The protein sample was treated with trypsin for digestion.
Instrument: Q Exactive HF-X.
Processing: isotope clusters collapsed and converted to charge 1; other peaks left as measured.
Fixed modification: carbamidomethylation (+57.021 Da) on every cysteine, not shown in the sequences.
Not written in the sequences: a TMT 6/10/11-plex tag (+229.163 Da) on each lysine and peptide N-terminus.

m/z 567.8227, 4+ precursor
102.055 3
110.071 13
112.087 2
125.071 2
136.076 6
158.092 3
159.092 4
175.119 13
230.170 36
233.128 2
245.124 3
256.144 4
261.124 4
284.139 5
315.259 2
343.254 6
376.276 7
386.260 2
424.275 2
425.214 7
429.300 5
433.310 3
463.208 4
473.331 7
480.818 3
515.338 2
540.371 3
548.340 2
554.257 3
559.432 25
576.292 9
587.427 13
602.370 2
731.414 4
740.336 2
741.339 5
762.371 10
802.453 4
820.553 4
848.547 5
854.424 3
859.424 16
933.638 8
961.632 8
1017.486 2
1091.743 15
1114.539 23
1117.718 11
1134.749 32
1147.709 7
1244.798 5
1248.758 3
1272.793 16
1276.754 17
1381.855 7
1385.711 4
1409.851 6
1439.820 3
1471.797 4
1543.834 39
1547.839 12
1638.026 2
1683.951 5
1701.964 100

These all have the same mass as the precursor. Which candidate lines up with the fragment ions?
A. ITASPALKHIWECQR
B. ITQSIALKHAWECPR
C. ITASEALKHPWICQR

C (ITASEALKHPWICQR). Matched b and y ions per candidate: 6 for A, 2 for B and 12 for C.

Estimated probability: 99%
Labelled peaks:
y1	175.119
y3	463.208
y4	576.292
y5	762.371
y6	859.424
b1	343.254
b3	515.338
b4	602.370
b5	731.414
b6	802.453
b8	1272.793
b9	1409.851
y1-NH3	158.092
a1	315.259
a8	1244.798
a9	1381.855
imm E	102.055
imm H	110.071
imm R-NH3	112.087
imm W	159.092
whole tag	230.170